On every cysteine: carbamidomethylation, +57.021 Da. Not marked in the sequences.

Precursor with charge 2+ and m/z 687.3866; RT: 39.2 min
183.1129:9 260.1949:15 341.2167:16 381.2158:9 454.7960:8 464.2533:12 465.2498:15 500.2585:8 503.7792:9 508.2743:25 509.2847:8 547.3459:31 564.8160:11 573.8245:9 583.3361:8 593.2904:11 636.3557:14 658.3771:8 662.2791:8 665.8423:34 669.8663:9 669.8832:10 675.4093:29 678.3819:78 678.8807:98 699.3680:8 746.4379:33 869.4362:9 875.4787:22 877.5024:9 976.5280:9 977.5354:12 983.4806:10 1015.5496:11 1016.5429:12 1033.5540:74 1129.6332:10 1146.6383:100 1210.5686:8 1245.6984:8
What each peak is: y2 (260.1949), y5 (547.3459), y6 (675.4093), y7 (746.4379), y8 (875.4787), y9 (976.5280), y10 (1033.5540), y11 (1146.6383), y11++ (573.8245), y12 (1245.6984), b3 (341.2167), b7 (699.3680), y6-NH3 (658.3771), y10-H2O (1015.5496), y10-NH3 (1016.5429), y10-H2O++ (508.2743), y11-H2O++ (564.8160), b4-NH3 (381.2158), b10-H2O (983.4806), precursor-H2O++ (678.3819), precursor-NH3++ (678.8807)
Likeliest peptide: QVLGTEAQSSLLK
Match confidence: 0.99
Modified residues: none; Formula: C59H104N16O21; Explained intensity: 74%; Backbone bonds with an ion: 9 of 12; Measured neutral mass: 1372.759 Da; Cleavage: one end was not made by the enzyme; Order not shown by the fragments: S9-L11, L12-K13

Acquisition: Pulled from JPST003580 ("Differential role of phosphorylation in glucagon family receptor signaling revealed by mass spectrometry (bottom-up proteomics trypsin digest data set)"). Organism(s): Homo sapiens. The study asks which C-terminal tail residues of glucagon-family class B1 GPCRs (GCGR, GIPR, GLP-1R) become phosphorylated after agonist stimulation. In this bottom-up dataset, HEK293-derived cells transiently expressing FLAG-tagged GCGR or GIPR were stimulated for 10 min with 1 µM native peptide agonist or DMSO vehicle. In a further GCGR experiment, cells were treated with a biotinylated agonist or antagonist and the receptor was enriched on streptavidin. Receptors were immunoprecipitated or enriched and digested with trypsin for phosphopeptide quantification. Experimental condition: strain: FreeStyle 293-F; material: cells; treatment: vehicle (DMSO); time: 10 min. Digestion: trypsin.